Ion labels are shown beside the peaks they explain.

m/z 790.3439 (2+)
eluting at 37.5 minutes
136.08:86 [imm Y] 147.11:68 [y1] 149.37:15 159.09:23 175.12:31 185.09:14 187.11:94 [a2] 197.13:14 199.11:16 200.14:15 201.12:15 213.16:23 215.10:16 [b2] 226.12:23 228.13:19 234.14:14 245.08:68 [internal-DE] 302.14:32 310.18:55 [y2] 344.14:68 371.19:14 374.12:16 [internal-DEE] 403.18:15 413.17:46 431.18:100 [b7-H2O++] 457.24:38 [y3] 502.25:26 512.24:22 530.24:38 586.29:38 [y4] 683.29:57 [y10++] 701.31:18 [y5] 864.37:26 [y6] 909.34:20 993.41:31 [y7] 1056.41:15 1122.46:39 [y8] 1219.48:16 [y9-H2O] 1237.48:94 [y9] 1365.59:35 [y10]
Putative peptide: DVKDEEYN(+0.98)EFYK (high)
Modifications: deamidation on N8; Formula: C71H98N14O27; Calculated mass: 1578.6726 Da; Precursor error: +0.4 ppm; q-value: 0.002; Neutral mass: 1578.673 Da; Order not fixed by the main ion series: D1-V2

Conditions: Protease for the digest: trypsin. Source instrument: Orbitrap Fusion Lumos.